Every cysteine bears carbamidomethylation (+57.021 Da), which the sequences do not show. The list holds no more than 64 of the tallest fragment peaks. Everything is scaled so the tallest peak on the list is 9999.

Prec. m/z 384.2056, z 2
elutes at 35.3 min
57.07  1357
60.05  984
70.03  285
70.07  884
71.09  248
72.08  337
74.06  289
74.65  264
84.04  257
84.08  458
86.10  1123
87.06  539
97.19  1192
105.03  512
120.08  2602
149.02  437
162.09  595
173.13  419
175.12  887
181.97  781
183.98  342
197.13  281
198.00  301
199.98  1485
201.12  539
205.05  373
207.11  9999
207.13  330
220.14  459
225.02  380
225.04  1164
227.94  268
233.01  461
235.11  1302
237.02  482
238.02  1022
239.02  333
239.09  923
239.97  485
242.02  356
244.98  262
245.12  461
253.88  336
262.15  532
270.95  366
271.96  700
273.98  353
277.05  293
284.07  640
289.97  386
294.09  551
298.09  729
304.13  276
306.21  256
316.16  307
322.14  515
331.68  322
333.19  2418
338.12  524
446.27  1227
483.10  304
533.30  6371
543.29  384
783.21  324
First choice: SFSLASR [secure, 98%]
PTMs: none
Elemental formula: C33H54N10O11
Precursor mass error: -0.9 ppm
Intensity explained: 55%
Measured neutral mass: 766.397 Da
Cleavage: one end was not made by the enzyme
Interpreted peaks: {"60.05": "a1", "86.10": "imm. L/I", "120.08": "imm. F", "173.13": "SL-CO internal", "175.12": "y1", "201.12": "SL internal", "207.11": "a2", "235.11": "b2", "245.12": "y2-NH3", "262.15": "y2", "304.13": "b3-H2O", "316.16": "y3-NH3", "322.14": "b3", "331.68": "y6-H2O(2+)", "333.19": "y3", "446.27": "y4", "533.30": "y5"}

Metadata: Organism of origin: Loxodonta africana. The digestion used trypsin. Fragmentation by HCD; spectra measured on Q Exactive Plus.